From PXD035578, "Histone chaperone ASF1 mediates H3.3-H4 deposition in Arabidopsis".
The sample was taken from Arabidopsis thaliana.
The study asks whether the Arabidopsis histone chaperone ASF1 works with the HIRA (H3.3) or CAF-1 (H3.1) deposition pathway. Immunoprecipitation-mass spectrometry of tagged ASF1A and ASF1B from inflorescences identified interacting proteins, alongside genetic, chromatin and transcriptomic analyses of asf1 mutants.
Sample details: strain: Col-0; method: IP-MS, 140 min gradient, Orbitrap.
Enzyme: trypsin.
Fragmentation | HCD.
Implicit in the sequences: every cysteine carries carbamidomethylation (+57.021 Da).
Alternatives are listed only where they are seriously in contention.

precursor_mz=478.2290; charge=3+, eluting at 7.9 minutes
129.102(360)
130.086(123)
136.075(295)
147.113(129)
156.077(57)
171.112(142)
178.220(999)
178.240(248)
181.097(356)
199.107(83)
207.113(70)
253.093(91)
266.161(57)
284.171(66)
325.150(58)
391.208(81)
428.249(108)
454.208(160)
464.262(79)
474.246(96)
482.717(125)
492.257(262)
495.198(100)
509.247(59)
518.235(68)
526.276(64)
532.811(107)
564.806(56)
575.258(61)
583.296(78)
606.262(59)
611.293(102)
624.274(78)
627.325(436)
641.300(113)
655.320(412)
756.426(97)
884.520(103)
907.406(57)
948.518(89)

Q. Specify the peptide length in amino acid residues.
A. 12 amino acid residues.

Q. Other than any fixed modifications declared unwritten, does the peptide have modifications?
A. No, nothing to report.

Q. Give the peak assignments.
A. y1 (147.113), y2 (284.171), y5 (526.276), y6 (641.300), b3 (391.208), b4 (492.257), b5 (655.320), b7 (907.406), b7++ (454.208), b8++ (482.717), b9++ (518.235), b10++ (575.258), y1-H2O (129.102), y1-NH3 (130.086), y2-H2O (266.161), y5-NH3 (509.247), y6-NH3 (624.274), b4-H2O (474.246), a4 (464.262), a5 (627.325), immonium Y (136.075)

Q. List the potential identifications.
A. RSFTYHDGANHK
Reliability: confident, 99%

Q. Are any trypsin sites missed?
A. n = 1; after R1.